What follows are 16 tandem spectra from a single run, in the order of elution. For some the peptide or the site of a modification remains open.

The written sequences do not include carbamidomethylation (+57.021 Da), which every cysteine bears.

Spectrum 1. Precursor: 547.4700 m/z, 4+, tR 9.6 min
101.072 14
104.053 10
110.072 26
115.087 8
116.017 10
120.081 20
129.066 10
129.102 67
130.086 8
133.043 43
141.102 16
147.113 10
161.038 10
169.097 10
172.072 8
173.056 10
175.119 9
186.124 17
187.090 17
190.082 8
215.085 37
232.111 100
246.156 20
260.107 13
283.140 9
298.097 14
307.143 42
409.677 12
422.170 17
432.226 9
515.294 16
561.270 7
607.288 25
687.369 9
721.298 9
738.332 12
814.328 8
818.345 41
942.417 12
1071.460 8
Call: CVN(+0.98)GQCVCHEGFMGKDCK
How sure: fairly high
Other contenders: CVNGQ(+0.98)CVCHEGFMGKDCK (very low)
Precursor mass error: +1.7 ppm
Observed mass: 2185.851 Da
Order taken from the database: C1-V2, N3-Q5, C6-H9, G11-F12, G14-K15
Annotated peaks under the best match:
y1: 147.113
y2: 307.143
y3: 422.170
y5: 607.288
y6: 738.332
y8: 942.417
y9: 1071.460
y13^2+: 814.328
b2: 260.107
y1-18: 129.102
y1-17: 130.086
y6-17: 721.298
a1: 133.043
a2: 232.111
N(+0.98)G internal: 173.056
GK internal: 186.124
CH internal: 298.097
imm. Q: 101.072
imm. M: 104.053
imm. H: 110.072
imm. F: 120.081

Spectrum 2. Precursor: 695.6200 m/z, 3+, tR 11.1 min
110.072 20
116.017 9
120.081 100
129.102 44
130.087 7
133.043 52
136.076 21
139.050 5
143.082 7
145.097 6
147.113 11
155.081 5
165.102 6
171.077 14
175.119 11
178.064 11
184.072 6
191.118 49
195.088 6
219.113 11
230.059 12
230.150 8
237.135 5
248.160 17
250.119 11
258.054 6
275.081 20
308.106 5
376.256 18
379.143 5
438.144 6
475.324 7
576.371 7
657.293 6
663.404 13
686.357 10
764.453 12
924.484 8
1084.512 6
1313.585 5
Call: AFCNYDGGDCCTSTVKTK selected as M+1
How sure: medium
Other contenders: AFCN(+0.98)YDGGDCCTSTVKTK (very low)
Observed mass: 2083.838 Da (M+1 peak)
Annotated peaks under the best match:
y1: 147.113
y2: 248.160
y3: 376.256
y4: 475.324
y5: 576.371
y6: 663.404
y7: 764.453
y8: 924.484
y9: 1084.512
y12: 1313.585
y12^2+: 657.293
b2: 219.113
b3: 379.143
y1-18: 129.102
y1-17: 130.087
y2-18: 230.150
a2: 191.118
CN internal: 275.081
FC internal: 308.106
CNY internal: 438.144
imm. F: 120.081
imm. C(cam): 133.043
imm. Y: 136.076

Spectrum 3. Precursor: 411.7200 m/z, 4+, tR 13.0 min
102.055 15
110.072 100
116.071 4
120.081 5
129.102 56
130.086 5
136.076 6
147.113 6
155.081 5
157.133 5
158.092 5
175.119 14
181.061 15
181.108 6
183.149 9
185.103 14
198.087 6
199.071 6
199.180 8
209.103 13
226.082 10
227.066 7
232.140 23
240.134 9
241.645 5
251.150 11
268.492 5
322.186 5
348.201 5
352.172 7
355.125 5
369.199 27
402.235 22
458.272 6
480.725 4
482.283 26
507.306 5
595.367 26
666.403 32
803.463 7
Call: QDEEKPLHALLHGR selected as M+1
How sure: fairly high
Other contenders: none in contention
Observed mass: 1642.851 Da (M+1 peak)
Order taken from the database: Q1-K5, P6-L7
Annotated peaks:
y1: 175.119
y2: 232.140
y3: 369.199
y3^2+: 185.103
y4: 482.283
y4^2+: 241.645
y5: 595.367
y6: 666.403
y7: 803.463
y7^2+: 402.235
y7^3+: 268.492
y9^2+: 507.306
y1-17: 158.092
y3-17: 352.172
b2-18: 226.082
b2-17: 227.066
b3-18: 355.125
b8-17^2+: 480.725
HA-28 internal: 181.108
HA internal: 209.103
LH internal: 251.150
LHA internal: 322.186
PLH internal: 348.201
imm. E: 102.055
imm. H: 110.072

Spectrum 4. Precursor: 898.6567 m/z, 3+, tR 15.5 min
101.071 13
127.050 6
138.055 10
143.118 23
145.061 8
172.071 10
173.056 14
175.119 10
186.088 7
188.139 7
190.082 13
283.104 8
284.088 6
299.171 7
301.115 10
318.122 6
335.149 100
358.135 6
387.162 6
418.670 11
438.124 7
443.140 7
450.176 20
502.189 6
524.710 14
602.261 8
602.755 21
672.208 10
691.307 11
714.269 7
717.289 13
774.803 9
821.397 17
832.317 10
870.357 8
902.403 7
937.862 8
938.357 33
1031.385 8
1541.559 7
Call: DGQGDACDPDDDNDGVPDDRDN(+0.98)CR
How sure: high
Other contenders: none in contention
Precursor mass error: +0.3 ppm
Observed mass: 2692.948 Da
Order taken from the database: D1-G2, D5-D8, P9-D10, N13-D14, G15-V16, P17-D18, D19-R20
Annotated peaks:
y1: 175.119
y2: 335.149
y3: 450.176
y4^2+: 283.104
y6^2+: 418.670
y8^2+: 524.710
y10^2+: 602.755
y12^2+: 717.289
y13^2+: 774.803
y14^2+: 832.317
y16^2+: 938.357
b2: 173.056
b3: 301.115
b4: 358.135
y2-17: 318.122
y8-17: 1031.385
b3-17: 284.088
a2: 145.061
GQ internal: 186.088
DDR internal: 387.162
DPDD internal: 443.140
DDRD internal: 502.189
PDDDND internal: 672.208
PDDRDN(+0.98) internal: 714.269
imm. Q: 101.071

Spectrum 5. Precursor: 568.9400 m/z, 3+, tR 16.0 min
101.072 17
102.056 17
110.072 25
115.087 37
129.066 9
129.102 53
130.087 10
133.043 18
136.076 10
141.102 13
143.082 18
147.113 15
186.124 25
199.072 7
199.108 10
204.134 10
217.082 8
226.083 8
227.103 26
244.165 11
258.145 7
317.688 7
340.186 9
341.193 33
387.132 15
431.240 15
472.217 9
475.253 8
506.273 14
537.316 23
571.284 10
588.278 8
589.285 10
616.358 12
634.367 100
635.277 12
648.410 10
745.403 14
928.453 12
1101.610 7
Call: AAGN(+0.98)ECPELQPPVHGK
How sure: medium
Other contenders: AAGNECPELQPPVHGK selected as M+1 (very low)
Observed mass: 1703.798 Da
Annotated peaks under the best match:
y1: 147.113
y2: 204.134
y3: 341.193
y5: 537.316
y6: 634.367
y6^2+: 317.688
y10: 1101.610
b2: 143.082
y1-18: 129.102
y1-17: 130.087
y2-18: 186.124
y7-17: 745.403
a2: 115.087
AG internal: 129.066
PE-28 internal: 199.108
PE internal: 227.103
PEL internal: 340.186
ECP internal: 387.132
PPVH internal: 431.240
imm. Q: 101.072
imm. E: 102.056
imm. H: 110.072
imm. C(cam): 133.043

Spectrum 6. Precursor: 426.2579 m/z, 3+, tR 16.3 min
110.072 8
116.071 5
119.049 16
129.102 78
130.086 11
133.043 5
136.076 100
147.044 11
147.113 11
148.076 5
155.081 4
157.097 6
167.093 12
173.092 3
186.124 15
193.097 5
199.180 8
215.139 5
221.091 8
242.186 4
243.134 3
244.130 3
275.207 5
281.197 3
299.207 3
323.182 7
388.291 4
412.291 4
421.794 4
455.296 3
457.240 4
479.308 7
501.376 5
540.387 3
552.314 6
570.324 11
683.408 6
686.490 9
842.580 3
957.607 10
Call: YGVN(+0.98)GVGKILKK
How sure: high
Other contenders: none in contention
Precursor mass error: -2.5 ppm
Observed mass: 1275.752 Da
Order taken from the database: Y1-G2, G5-V6, G7-K8
Annotated peaks:
y1: 147.113
y2: 275.207
y3: 388.291
y4: 501.376
y6: 686.490
y8: 842.580
y8^2+: 421.794
y9: 957.607
y9^2+: 479.308
b2: 221.091
y1-18: 129.102
y1-17: 130.086
a2: 193.097
GV internal: 157.097
GK internal: 186.124
KI internal: 242.186
GKI internal: 299.207
GKIL internal: 412.291
imm. Y: 136.076

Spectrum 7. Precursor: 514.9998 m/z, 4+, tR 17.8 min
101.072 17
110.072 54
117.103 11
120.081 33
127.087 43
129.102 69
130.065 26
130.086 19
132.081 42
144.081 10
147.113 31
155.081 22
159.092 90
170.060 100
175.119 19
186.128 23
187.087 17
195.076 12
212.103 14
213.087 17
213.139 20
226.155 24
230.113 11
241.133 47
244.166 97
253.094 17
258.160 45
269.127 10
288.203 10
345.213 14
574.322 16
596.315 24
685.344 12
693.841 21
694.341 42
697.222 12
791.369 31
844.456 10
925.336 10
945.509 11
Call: WVQDSMDHLDKQTQTPK
How sure: fairly high
Other contenders: none in contention
Precursor mass error: +0.8 ppm
Observed mass: 2055.970 Da
Order taken from the database: W1-L9, D10-Q12, T13-Q14
Annotated peaks:
y1: 147.113
y2: 244.166
y3: 345.213
y5: 574.322
y8: 945.509
y1-18: 129.102
y1-17: 130.086
y2-18: 226.155
a2: 258.160
imm. Q: 101.072
imm. H: 110.072
imm. W: 159.092

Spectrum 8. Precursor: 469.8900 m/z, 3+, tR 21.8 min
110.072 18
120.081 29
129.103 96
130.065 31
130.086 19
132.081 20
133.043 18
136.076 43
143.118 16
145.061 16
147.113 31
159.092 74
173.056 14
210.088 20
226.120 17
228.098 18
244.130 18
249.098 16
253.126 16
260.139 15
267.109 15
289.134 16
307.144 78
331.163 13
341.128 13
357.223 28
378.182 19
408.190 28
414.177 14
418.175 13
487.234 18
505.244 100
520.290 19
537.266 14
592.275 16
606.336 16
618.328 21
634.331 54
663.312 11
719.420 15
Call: DGTWSN(+0.98)KIPTCK
How sure: high
Other contenders: none in contention
Precursor mass error: -1.3 ppm
Observed mass: 1406.648 Da
Order taken from the database: D1-G2, T3-K7
Annotated peaks:
y1: 147.113
y2: 307.144
y3: 408.190
y4: 505.244
y4^2+: 253.126
y5: 618.328
b2: 173.056
y1-18: 129.103
y1-17: 130.086
y2-18: 289.134
y4-18: 487.234
a2: 145.061
SN(+0.98)K internal: 331.163
imm. C(cam): 133.043
imm. W: 159.092

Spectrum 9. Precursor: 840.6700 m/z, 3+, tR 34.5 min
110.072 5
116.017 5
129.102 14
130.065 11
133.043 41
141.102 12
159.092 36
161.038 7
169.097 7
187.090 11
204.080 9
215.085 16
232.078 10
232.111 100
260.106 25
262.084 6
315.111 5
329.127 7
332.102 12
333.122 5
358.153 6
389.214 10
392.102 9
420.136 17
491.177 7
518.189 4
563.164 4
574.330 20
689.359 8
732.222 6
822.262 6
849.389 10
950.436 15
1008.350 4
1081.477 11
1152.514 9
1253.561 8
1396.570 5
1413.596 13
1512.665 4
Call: CVCACGNWVCTAMTCDGKNQK
How sure: high
Other contenders: none in contention
Precursor mass error: -2.4 ppm
Observed mass: 2518.988 Da
Order taken from the database: C1-V2, C5-N7, G17-K18, N19-K21
Annotated peaks:
y3: 389.214
y5: 574.330
y6: 689.359
y7: 849.389
y8: 950.436
y9: 1081.477
y10: 1152.514
y11: 1253.561
y12: 1413.596
y13: 1512.665
b2: 260.106
b3: 420.136
b4: 491.177
b7: 822.262
b8: 1008.350
y1-18: 129.102
y12-17: 1396.570
a1: 133.043
a2: 232.111
CT internal: 262.084
CTA-18 internal: 315.111
CGN internal: 332.102
CTA internal: 333.122
GNW internal: 358.153
imm. W: 159.092

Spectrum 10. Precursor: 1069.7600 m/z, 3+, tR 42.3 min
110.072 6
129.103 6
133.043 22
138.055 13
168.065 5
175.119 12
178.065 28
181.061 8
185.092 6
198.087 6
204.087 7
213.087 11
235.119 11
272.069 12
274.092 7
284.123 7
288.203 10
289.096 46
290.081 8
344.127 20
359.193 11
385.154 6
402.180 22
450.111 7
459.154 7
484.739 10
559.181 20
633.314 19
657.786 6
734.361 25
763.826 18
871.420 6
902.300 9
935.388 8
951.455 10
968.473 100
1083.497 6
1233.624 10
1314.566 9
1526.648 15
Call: CQLCECSGNIDPMDPDACDPHTGQCLR selected as M+1
How sure: fairly high
Other contenders: none in contention
Observed mass: 3206.258 Da (M+1 peak)
Order taken from the database: C1-Q2, C4-D11, P12-D14, P15-D16, A17-C18, G23-C25
Annotated peaks:
y1: 175.119
y2: 288.203
y5: 633.314
y6: 734.361
y7: 871.420
y8: 968.473
y8^2+: 484.739
y9: 1083.497
y11: 1314.566
y11^2+: 657.786
y13: 1526.648
y13^2+: 763.826
y16^2+: 935.388
b2: 289.096
b3: 402.180
b2-17: 272.069
b3-17: 385.154
a1: 133.043
DP-28 internal: 185.092
DP internal: 213.087
PH internal: 235.119
PDA internal: 284.123
CE internal: 290.081
DPM internal: 344.127
CEC internal: 450.111
DPMD internal: 459.154
PDACD internal: 559.181
imm. H: 110.072

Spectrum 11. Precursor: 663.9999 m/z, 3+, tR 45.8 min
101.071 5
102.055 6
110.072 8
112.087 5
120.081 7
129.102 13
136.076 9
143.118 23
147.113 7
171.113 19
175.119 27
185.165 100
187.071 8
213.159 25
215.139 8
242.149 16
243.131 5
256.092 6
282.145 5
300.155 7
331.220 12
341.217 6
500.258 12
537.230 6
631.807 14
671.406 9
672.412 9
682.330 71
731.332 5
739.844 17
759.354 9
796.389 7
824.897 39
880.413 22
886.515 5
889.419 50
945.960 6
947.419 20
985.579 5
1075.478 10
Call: VIEGLDTGLQGMCVGERR
How sure: high
Other contenders: none in contention
Precursor mass error: +0.3 ppm
Observed mass: 1988.978 Da
Order taken from the database: G8-E16
Annotated peaks:
y1: 175.119
y2: 331.220
y11^2+: 631.807
y12^2+: 682.330
y13^2+: 739.844
y14^2+: 796.389
y15^2+: 824.897
y16^2+: 889.419
y17^2+: 945.960
b2: 213.159
y4-17: 500.258
y6-17: 759.354
y8-17: 947.419
y9-17: 1075.478
y13-17^2+: 731.332
y16-18^2+: 880.413
a2: 185.165
GL-28 internal: 143.118
GL internal: 171.113
EG internal: 187.071
IE-28 internal: 215.139
LQ internal: 242.149
IE internal: 243.131
IEG-18 internal: 282.145
IEG internal: 300.155
imm. Q: 101.071
imm. E: 102.055
imm. R-17: 112.087

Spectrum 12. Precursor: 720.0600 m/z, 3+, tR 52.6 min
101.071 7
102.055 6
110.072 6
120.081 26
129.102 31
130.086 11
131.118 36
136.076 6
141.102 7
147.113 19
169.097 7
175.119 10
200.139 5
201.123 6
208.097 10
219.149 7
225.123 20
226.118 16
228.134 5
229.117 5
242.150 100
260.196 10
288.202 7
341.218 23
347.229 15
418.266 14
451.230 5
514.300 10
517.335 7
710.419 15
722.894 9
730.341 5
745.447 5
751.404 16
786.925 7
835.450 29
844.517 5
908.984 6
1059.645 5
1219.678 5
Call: LQVFPAGPQCSKVEVVASLK selected as M+1
How sure: fairly high
Other contenders: none in contention
Observed mass: 2157.158 Da (M+1 peak)
Order taken from the database: L1-Q2, P8-Q9, S11-K12, E14-V15
Annotated peaks:
y1: 147.113
y2: 260.196
y3: 347.229
y4: 418.266
y5: 517.335
y7: 745.447
y8: 844.517
y10: 1059.645
y11: 1219.678
y13^2+: 722.894
y14^2+: 751.404
y15^2+: 786.925
y16^2+: 835.450
y17^2+: 908.984
b2: 242.150
b3: 341.218
y1-18: 129.102
y1-17: 130.086
y4-17^2+: 201.123
b2-17: 225.123
PA-28 internal: 141.102
PA internal: 169.097
QV-28 internal: 200.139
PQ internal: 226.118
QV internal: 228.134
VE internal: 229.117
PAGPQ internal: 451.230
imm. Q: 101.071
imm. E: 102.055
imm. F: 120.081

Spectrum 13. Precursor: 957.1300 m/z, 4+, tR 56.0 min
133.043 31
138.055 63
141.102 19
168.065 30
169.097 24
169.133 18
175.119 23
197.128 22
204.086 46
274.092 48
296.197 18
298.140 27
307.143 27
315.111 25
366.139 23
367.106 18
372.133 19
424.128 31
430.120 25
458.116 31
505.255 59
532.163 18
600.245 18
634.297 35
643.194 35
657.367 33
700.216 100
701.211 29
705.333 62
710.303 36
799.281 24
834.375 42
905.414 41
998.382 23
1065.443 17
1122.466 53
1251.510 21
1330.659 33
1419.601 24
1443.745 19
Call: CPGCGQGVQAGCPGGCVEEEDGGSPAEGCAEAEGCLR selected as M+1
How sure: fairly high
Other contenders: none in contention
Observed mass: 3824.491 Da (M+1 peak)
Order taken from the database: C1-G3, C4-G5, Q6-S24, P25-A26, G34-L36
Annotated peaks:
y1: 175.119
y4: 505.255
y5: 634.297
y6: 705.333
y7: 834.375
y8: 905.414
y9: 1065.443
y10: 1122.466
y11: 1251.510
y13: 1419.601
y13^2+: 710.303
b3: 315.111
b5: 532.163
b6-17: 643.194
b7-17: 700.216
b8-17: 799.281
b10-17: 998.382
a1: 133.043
PA-28 internal: 141.102
PA internal: 169.097
PAE internal: 298.140
PGCG internal: 372.133
PGGCVE internal: 600.245

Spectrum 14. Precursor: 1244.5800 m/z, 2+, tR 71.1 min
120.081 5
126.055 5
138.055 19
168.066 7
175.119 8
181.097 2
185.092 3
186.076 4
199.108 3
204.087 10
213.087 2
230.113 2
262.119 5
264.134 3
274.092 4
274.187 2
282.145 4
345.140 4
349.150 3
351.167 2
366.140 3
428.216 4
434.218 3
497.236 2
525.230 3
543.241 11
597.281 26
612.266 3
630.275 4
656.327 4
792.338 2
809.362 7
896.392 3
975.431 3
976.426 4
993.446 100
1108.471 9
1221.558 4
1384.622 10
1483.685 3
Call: FNSPTTQDLVYIDPSPDYCVR selected as M+1
How sure: fairly high
Other contenders: none in contention
Observed mass: 2487.145 Da (M+1 peak)
Order taken from the database: F1-N2, P4-L9, P16-D17
Annotated peaks:
y1: 175.119
y2: 274.187
y3: 434.218
y4: 597.281
y6: 809.362
y7: 896.392
y8: 993.446
y9: 1108.471
y10: 1221.558
y11: 1384.622
y12: 1483.685
b2: 262.119
b3: 349.150
y6-17: 792.338
y8-18: 975.431
y8-17: 976.426
PT-18 internal: 181.097
SP internal: 185.092
PT internal: 199.108
DP internal: 213.087
TQ internal: 230.113
PSP-18 internal: 264.134
PSP internal: 282.145
TQD internal: 345.140
PTTQ internal: 428.216
PTTQD internal: 543.241
PTTQDL internal: 656.327
imm. F: 120.081

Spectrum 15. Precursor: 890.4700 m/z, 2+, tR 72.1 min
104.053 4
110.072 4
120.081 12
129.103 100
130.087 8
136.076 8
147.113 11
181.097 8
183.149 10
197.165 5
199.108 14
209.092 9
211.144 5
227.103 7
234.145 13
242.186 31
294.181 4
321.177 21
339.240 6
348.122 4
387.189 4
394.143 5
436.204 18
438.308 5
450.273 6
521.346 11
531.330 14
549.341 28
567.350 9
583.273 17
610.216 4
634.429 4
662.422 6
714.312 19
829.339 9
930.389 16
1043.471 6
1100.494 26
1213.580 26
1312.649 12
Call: EPLKVLGITDMFDSSK
How sure: fairly high
Other contenders: none in contention
Precursor mass error: +7.3 ppm
Observed mass: 1778.925 Da
Order taken from the database: E1-P2, L3-K4
Annotated peaks:
y1: 147.113
y2: 234.145
y3: 321.177
y4: 436.204
y5: 583.273
y6: 714.312
y7: 829.339
y8: 930.389
y9: 1043.471
y10: 1100.494
y11: 1213.580
y12: 1312.649
b2: 227.103
b5: 567.350
y1-18: 129.103
y1-17: 130.087
b2-18: 209.092
b4-18: 450.273
b5-18: 549.341
b6-18: 662.422
a2: 199.108
PL-28 internal: 183.149
PL internal: 211.144
LK internal: 242.186
PLK internal: 339.240
TDM internal: 348.122
GITD internal: 387.189
DMF internal: 394.143
PLKV internal: 438.308
imm. M: 104.053
imm. F: 120.081

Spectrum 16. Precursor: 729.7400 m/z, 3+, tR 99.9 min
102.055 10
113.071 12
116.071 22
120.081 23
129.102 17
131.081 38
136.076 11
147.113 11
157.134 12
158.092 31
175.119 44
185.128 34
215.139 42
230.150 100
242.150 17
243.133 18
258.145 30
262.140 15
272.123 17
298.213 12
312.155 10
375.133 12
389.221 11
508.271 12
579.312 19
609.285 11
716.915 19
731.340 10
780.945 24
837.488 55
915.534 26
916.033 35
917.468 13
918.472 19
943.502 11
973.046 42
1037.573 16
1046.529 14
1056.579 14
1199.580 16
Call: IEDGVLQFLVLLVAGRSSDR
How sure: fairly high
Other contenders: none in contention
Precursor mass error: -3.5 ppm
Observed mass: 2186.198 Da
Order taken from the database: G4-V5, F8-D19
Annotated peaks:
y1: 175.119
y13^2+: 716.915
y14^2+: 780.945
y15^2+: 837.488
y17^2+: 915.534
y18^2+: 973.046
y19^2+: 1037.573
b2: 243.133
y1-17: 158.092
y7-17: 731.340
y9-17: 943.502
y10-17: 1056.579
a2: 215.139
LQ internal: 242.150
DGV internal: 272.123
LQF internal: 389.221
imm. E: 102.055
imm. F: 120.081
y17^2+ M+1: 916.033

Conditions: This sample is of Homo sapiens origin. Proteome profiling of primary human endothelial cells and fibroblasts activated with interleukin 1-beta, fractionated into secreted, cytoplasmic and nuclear proteins, to define cell type-specific inflammatory signatures. This dataset holds the secreted proteins (supernatant) of stimulated dermal fibroblasts, three biological replicates each injected twice. Sample details: material: cell culture supernatant; extract: secreted protein fraction; treatment: interleukin 1-beta; method: data-dependent LC-MS/MS, Q Exactive, label-free. Protease: trypsin. The fragments were produced by HCD.